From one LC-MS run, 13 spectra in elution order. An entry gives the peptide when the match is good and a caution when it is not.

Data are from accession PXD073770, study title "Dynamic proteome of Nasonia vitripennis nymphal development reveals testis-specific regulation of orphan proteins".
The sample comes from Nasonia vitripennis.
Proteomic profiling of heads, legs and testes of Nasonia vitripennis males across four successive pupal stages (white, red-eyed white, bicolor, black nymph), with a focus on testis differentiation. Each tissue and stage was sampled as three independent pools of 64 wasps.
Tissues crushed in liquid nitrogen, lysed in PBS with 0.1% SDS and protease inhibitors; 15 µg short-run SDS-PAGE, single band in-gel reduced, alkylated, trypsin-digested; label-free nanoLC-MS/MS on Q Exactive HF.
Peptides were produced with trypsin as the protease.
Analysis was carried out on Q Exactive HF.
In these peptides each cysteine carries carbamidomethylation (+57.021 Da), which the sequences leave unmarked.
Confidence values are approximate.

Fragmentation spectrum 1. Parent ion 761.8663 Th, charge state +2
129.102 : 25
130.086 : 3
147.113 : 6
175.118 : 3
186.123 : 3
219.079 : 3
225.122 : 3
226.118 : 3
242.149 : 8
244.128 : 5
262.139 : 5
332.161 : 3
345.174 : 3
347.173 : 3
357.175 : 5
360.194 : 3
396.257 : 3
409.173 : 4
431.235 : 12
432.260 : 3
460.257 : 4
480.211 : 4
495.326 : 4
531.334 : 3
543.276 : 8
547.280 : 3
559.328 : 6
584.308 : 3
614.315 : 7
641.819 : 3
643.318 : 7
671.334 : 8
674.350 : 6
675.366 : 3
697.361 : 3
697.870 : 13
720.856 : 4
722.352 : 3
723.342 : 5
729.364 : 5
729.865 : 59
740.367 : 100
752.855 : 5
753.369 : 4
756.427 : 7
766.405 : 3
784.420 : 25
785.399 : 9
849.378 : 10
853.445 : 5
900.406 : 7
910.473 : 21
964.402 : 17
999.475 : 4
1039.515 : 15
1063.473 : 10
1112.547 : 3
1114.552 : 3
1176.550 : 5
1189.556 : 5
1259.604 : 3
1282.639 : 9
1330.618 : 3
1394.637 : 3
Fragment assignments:
ion	m/z
y1	147.113
y5	547.280
y11	1189.556
b2	186.123
y1-H2O	129.102
y1-NH3	130.086
y7-NH3	756.427
parent-CH4SO(2+)	729.364
parent-NH3(2+)	752.855
parent-CH4SO(2+) M+1	729.865
First choice: GKM[Oxidation]EGDDIIQSGQK with an M+1 precursor
Certainty: 35%
Competing matches: something else (prob. 65%)

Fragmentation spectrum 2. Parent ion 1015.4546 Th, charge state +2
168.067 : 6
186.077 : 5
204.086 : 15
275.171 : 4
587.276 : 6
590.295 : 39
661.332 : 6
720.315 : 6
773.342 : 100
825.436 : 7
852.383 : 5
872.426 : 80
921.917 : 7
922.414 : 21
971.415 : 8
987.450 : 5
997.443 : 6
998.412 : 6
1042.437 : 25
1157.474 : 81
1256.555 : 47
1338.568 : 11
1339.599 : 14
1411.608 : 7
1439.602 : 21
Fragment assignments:
ion	m/z
y3	275.171
y6	590.295
y7	661.332
y9	872.426
y10	987.450
y13	1256.555
y18(2+)	921.917
b7	773.342
b10	1042.437
b11	1157.474
b14	1439.602
b8-H2O	852.383
a14	1411.608
y18(2+) M+1	922.414
First choice: ADSVREDPGDDPNAPSMGAK with an M+1 precursor
Certainty: 90%
Share of listed intensity explained: 83%
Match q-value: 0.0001
Species: Nasonia vitripennis

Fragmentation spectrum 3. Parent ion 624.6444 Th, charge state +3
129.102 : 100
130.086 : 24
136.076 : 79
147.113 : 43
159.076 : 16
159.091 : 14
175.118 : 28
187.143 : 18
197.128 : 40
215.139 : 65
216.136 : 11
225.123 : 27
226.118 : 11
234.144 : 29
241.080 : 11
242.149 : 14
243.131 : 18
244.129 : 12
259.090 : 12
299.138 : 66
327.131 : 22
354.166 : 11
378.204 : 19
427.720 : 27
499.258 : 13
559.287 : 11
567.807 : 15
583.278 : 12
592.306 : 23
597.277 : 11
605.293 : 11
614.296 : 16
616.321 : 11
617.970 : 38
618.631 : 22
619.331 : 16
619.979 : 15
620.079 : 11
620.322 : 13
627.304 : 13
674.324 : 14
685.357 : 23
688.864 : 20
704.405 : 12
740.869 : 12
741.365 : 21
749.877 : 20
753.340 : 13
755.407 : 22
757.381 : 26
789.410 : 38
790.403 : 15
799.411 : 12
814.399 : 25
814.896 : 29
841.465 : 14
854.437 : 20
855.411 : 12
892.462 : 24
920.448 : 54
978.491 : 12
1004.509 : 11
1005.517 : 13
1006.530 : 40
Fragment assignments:
ion	m/z
y1	147.113
y2	234.144
y7	755.407
y7(2+)	378.204
y8	892.462
y10(2+)	592.306
y11(2+)	685.357
y12(2+)	749.877
y13(2+)	814.399
b2	243.131
y1-H2O	129.102
y1-NH3	130.086
y2-H2O	216.136
y12-H2O(2+)	740.869
y12-NH3(2+)	741.365
b2-H2O	225.123
b3-H2O	354.166
b12-H2O(2+)	753.340
a2	215.139
parent-H2O(3+)	617.970
imm Y	136.076
imm W	159.091
y13(2+) M+1	814.896
First choice: ELEEWYKHHAEAISK with an M+2 precursor
Certainty: 99%
Share of listed intensity explained: 47%
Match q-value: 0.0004
Species: Nasonia vitripennis

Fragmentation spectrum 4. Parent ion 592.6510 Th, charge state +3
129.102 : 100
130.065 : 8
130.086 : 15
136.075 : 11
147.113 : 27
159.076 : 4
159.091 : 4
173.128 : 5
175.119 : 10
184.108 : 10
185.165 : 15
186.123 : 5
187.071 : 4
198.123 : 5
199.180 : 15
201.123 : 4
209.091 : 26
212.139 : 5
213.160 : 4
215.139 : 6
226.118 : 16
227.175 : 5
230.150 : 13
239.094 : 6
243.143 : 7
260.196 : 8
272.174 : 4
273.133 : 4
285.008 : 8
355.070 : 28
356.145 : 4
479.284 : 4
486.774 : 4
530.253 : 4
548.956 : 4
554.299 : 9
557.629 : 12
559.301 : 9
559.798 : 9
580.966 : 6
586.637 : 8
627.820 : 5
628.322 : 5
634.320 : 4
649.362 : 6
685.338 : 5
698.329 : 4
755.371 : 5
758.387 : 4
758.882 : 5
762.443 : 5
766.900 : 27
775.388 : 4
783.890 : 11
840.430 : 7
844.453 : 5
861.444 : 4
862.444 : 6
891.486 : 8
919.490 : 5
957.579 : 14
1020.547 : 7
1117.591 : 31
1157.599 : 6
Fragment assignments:
ion	m/z
y1	147.113
y2	260.196
y5	649.362
y6	762.443
y7	891.486
y8	1020.547
y9	1117.591
y9(2+)	559.301
y13(2+)	766.900
y14(3+)	554.299
b2	243.143
b5	530.253
b11(2+)	627.820
b13(2+)	758.387
y1-H2O	129.102
y1-NH3	130.086
b2-NH3	226.118
a3	272.174
parent-NH3(3+)	586.637
int(PEE)	356.145
y9(2+) M+1	559.798
b11(2+) M+1	628.322
b13(2+) M+1	758.882
First choice: NKGETKPEEIQNFIK with an M+1 precursor
Certainty: 99%
Share of listed intensity explained: 51%
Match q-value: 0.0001
Species: Nasonia vitripennis

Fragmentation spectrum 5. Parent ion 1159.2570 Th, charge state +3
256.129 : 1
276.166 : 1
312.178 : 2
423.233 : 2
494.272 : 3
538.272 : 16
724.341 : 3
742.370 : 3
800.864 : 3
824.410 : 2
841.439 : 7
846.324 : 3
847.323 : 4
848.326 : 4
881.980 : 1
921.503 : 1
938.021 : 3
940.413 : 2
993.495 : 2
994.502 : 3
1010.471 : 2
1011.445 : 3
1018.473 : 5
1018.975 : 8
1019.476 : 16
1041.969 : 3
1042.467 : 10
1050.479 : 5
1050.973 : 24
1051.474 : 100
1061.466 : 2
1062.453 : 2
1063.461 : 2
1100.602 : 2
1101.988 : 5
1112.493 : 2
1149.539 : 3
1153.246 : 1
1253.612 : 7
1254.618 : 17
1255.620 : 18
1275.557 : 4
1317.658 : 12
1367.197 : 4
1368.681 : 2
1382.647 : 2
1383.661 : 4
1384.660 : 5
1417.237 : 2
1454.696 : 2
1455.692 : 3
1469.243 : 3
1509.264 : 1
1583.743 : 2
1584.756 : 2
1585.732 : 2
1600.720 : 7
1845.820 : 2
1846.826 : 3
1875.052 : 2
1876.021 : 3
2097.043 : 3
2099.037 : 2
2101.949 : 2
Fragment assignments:
ion	m/z
y2	312.178
y4	538.272
y6	724.341
y8	940.413
y9	1011.445
y10	1112.493
y11	1275.557
y14	1600.720
y14(2+)	800.864
y24(2+)	1317.658
y25(2+)	1367.197
y28(2+)	1509.264
b7	742.370
b8	841.439
b18(2+)	938.021
b21(2+)	1100.602
b28(2+)	1469.243
y18-NH3(2+)	1018.473
b5-H2O(2+)	256.129
b8-NH3	824.410
parent-NH3(3+)	1153.246
y18-NH3(2+) M+1	1018.975
y18-NH3(2+) M+2	1019.476
First choice: AKEEANVVPAGSRLPIEIPLDYTATDADPEHR with an M+1 precursor
Certainty: 90%
Share of listed intensity explained: 29%
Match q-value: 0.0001
Species: Nasonia vitripennis

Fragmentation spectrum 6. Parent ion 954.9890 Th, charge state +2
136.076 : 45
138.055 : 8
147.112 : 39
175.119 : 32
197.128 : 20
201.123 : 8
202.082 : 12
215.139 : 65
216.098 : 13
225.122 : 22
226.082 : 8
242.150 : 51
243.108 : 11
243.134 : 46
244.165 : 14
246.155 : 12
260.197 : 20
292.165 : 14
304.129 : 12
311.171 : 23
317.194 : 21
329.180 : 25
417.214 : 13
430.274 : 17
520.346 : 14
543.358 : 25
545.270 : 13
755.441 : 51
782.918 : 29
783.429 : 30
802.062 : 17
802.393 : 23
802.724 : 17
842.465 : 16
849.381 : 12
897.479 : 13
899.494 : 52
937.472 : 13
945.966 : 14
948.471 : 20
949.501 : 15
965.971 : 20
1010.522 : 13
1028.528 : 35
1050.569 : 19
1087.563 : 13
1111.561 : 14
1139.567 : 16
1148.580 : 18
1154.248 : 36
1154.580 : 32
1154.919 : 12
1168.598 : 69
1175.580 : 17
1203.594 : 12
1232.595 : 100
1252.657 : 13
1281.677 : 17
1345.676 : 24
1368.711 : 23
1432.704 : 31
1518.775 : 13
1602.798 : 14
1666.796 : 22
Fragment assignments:
ion	m/z
y1	175.119
y2	246.155
y3	317.194
y4	430.274
y5	543.358
y7	755.441
y8	842.465
y9	899.494
y10	1028.528
y11	1175.580
y12	1232.595
y13	1345.676
y14	1432.704
y16	1666.796
b2	242.150
b3	329.180
y10-H2O	1010.522
y12-CH4SO	1168.598
y13-CH4SO	1281.677
y14-CH4SO	1368.711
y16-CH4SO	1602.798
b2-NH3	225.122
b3-H2O	311.171
b5-H2O	545.270
parent-NH3(2+)	945.966
int(SI)	201.123
int(QS)	216.098
First choice: IQSFSIGM[Oxidation]EGSPDILAAR with an M+1 precursor
Certainty: 99%
Share of listed intensity explained: 50%
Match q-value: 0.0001
Species: Nasonia vitripennis

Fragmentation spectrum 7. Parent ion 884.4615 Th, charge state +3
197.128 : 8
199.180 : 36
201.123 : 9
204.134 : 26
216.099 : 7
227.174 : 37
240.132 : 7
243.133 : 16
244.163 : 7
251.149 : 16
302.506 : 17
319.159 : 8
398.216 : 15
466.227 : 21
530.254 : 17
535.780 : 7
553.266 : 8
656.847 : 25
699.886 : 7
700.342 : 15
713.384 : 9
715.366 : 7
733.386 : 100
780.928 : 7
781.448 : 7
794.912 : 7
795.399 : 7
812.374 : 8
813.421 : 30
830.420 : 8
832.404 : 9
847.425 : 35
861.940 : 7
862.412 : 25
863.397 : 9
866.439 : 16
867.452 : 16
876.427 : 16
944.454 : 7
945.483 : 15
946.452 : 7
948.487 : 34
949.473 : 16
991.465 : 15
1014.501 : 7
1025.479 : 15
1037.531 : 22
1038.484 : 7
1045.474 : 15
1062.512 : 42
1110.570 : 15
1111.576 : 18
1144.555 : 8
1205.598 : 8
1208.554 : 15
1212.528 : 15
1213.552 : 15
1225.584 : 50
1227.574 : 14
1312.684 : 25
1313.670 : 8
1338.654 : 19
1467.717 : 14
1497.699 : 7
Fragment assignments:
ion	m/z
y2	204.134
y3	319.159
y4	466.227
y7	733.386
y8	847.425
y9	948.487
y10	1062.512
y11	1225.584
y12	1338.654
y13	1467.717
b2	201.123
b5	553.266
b6	700.342
b7	813.421
b9(2+)	535.780
b11	1312.684
b11(2+)	656.847
b12(2+)	713.384
b13(2+)	794.912
y7-H2O	715.366
y10-NH3	1045.474
y11-NH3	1208.554
b7-H2O	795.399
b7-H2O(2+)	398.216
int(NT)	216.099
int(EL)	243.133
int(PGLFD)	530.254
First choice: ISNHTFLKELEIYNTNPGLFDGK with an M+1 precursor
Certainty: 99%
Share of listed intensity explained: 55%
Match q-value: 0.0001

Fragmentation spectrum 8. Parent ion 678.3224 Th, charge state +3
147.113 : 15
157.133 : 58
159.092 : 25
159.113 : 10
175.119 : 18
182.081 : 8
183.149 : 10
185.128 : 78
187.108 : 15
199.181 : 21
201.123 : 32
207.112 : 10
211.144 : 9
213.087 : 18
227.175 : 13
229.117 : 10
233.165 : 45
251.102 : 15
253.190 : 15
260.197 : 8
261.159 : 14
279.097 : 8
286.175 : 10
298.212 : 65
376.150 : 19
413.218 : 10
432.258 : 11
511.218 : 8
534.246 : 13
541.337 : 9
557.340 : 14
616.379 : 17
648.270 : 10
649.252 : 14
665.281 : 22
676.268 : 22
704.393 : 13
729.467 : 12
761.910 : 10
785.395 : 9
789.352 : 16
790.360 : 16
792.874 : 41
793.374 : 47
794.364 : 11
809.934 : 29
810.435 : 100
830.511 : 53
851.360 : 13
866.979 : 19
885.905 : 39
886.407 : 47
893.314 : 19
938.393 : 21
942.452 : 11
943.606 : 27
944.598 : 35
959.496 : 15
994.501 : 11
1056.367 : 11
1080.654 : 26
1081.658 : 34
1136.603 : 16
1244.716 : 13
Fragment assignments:
ion	m/z
y1	175.119
y4	534.246
y5	665.281
y6	851.360
y7	938.393
y12(2+)	792.874
y14(2+)	885.905
y15(2+)	942.452
b2	261.159
b8	994.501
y5-NH3	648.270
a2	233.165
imm W	159.092
y12(2+) M+1	793.374
y14(2+) M+1	886.407
First choice: FLADYRDLVSWMNNMR with an M+2 precursor
Certainty: 99%
Share of listed intensity explained: 27%
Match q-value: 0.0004

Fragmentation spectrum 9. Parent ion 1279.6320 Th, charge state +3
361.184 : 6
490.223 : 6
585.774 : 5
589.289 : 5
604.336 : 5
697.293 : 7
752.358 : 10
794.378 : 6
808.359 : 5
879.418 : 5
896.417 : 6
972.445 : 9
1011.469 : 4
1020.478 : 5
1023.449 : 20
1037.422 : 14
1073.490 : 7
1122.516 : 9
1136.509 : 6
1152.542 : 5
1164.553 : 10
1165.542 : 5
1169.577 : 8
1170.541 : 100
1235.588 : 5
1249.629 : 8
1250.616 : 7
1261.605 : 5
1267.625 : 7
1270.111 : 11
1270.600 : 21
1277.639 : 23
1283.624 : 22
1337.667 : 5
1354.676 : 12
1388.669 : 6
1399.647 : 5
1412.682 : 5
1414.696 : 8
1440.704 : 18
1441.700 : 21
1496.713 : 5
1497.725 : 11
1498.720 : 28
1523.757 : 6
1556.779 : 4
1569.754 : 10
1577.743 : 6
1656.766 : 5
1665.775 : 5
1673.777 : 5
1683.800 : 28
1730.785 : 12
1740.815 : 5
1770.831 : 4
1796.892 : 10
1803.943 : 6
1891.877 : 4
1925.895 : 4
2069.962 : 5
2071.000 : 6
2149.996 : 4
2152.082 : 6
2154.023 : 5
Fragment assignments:
ion	m/z
y3	361.184
y4	490.223
y5	589.289
y6	752.358
y8	972.445
y9	1073.490
y10	1170.541
y10(2+)	585.774
y11	1283.624
y12	1354.676
y13	1441.700
y14	1498.720
y15	1569.754
y17	1796.892
y22(2+)	1169.577
y29(2+)	1556.779
b7	879.418
b10	1164.553
b11	1277.639
b12	1440.704
b13	1497.725
b14	1683.800
b15	1740.815
b17	1925.895
b19	2152.082
y10-H2O	1152.542
y24-H2O(2+)	1270.600
y27-NH3(2+)	1412.682
b14-H2O	1665.775
b18-NH3(2+)	1011.469
b24-H2O(2+)	1267.625
First choice: TDETYIRDGLIYGWGGQLLNAGSALPTGYYVEEGR with an M+2 precursor
Certainty: 99%
Share of listed intensity explained: 65%
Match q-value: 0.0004

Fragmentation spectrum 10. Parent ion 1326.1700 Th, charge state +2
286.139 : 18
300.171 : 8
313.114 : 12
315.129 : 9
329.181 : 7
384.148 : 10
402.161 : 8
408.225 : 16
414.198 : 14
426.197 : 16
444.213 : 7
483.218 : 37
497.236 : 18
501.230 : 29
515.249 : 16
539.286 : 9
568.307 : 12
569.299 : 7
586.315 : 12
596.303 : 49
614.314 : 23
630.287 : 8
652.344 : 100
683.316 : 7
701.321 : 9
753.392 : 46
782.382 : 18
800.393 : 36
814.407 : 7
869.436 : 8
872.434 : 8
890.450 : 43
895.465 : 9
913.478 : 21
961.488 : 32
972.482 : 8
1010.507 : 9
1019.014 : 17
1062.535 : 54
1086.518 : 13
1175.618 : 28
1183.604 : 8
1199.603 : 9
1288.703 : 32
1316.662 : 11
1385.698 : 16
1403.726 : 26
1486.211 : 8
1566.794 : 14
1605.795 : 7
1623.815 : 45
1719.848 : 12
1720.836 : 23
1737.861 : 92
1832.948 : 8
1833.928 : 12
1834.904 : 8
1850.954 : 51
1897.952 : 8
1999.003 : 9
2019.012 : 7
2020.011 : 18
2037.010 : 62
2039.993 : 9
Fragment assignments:
ion	m/z
y4	408.225
y6	652.344
y7	753.392
y8	890.450
y9	961.488
y10	1062.535
y11	1175.618
y12	1288.703
y13	1403.726
y14	1566.794
y15	1623.815
y16	1737.861
y16(2+)	869.436
y17	1850.954
y18	2037.010
y18(2+)	1019.014
b3	286.139
b5	414.198
b6	501.230
b7	614.314
b8	800.393
b9	913.478
b18	1897.952
b19	1999.003
y8-H2O	872.434
y15-H2O	1605.795
y16-H2O	1719.848
y16-NH3	1720.836
y17-H2O	1832.948
y17-NH3	1833.928
y18-H2O	2019.012
y18-NH3	2020.011
b6-H2O	483.218
b7-H2O	596.303
b8-H2O	782.382
b9-H2O	895.465
a7	586.315
parent-H2O(2+)	1316.662
int(IW)	300.171
int(AGSI)	329.181
First choice: AVDAGSIWINGYDLLTAHTPFGGFK with an M+1 precursor
Certainty: 99%
Share of listed intensity explained: 81%
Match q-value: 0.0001
Species: Nasonia vitripennis

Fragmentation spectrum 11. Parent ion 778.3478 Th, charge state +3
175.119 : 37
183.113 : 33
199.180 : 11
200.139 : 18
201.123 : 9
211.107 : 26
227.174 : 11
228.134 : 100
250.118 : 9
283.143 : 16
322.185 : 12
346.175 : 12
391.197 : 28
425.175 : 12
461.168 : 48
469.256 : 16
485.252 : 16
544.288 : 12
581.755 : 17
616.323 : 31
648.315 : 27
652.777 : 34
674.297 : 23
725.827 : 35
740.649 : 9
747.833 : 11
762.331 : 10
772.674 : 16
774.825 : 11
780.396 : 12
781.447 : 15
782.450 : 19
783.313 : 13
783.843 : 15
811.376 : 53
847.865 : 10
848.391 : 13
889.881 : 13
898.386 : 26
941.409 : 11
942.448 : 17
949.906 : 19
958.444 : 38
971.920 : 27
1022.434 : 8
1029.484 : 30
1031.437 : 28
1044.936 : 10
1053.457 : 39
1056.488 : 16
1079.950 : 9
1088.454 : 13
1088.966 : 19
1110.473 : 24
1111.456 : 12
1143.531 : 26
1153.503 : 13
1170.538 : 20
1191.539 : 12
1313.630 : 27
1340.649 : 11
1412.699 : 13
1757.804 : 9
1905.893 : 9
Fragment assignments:
ion	m/z
y1	175.119
y2	322.185
y3	485.252
y4	648.315
y5	811.376
y6	958.444
y7	1029.484
y8	1143.531
y10	1313.630
y11	1412.699
y13(2+)	847.865
y14(2+)	898.386
y15(2+)	971.920
y16(2+)	1053.457
y17(2+)	1110.473
y17(3+)	740.649
b2	228.134
b3	391.197
y6-NH3	941.409
y14-NH3(2+)	889.881
y16-NH3(2+)	1044.936
b2-NH3	211.107
a2	200.139
parent-NH3(3+)	772.674
First choice: LNYFTEDVGLNAFYYYFR, carrying a potassium ion in place of a proton (+37.956 Da) at an undetermined site
Certainty: 90%

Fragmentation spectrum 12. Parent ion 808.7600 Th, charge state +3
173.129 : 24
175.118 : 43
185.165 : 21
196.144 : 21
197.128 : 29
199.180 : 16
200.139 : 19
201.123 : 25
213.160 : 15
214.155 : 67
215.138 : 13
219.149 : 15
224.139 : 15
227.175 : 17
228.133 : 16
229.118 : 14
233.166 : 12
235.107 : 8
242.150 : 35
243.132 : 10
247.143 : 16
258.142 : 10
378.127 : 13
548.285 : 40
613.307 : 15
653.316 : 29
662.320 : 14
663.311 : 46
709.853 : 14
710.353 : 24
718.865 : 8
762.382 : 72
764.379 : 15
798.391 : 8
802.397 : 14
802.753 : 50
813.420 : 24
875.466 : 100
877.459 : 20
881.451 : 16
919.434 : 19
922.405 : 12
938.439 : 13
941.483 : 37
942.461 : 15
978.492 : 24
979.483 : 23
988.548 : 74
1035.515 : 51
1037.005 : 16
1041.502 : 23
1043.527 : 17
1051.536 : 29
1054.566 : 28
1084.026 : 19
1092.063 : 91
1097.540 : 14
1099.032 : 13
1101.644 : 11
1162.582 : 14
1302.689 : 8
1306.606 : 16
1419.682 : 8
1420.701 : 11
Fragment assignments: no assignments
First choice: unknown

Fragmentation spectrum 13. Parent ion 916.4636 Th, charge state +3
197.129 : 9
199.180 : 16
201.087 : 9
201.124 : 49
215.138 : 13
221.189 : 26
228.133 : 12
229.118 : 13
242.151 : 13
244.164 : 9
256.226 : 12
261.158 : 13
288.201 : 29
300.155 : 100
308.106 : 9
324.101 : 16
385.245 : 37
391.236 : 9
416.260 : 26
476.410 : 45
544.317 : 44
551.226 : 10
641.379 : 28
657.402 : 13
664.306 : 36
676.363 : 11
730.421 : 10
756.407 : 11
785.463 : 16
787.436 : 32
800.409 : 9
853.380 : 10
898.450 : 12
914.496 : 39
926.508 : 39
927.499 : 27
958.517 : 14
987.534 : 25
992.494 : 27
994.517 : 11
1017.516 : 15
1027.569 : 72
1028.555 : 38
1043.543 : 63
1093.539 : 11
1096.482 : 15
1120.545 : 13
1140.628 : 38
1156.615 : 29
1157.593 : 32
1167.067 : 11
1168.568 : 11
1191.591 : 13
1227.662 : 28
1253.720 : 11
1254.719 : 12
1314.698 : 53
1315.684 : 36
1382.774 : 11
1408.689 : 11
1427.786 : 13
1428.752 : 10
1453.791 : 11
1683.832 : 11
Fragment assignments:
ion	m/z
y3	391.236
y5	641.379
y6	756.407
y8	926.508
y9	1027.569
y10	1140.628
y11	1253.720
y12	1382.774
y13	1453.791
y19(2+)	1093.539
y20(2+)	1167.067
b3	300.155
y16-NH3(2+)	898.450
int(LITG)	385.245
y11 M+1	1254.719
First choice: LADIFCVNETEAELITGIDHLMLK with an M+2 precursor
Certainty: 90%
Competing matches: LADIFCVN[Deamidated]ETEAELITGIDHLMLK with an M+1 precursor (prob. 10%)
The extra dalton could be deamidation or an isotope peak.
Share of listed intensity explained: 28%
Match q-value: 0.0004
Species: Nasonia vitripennis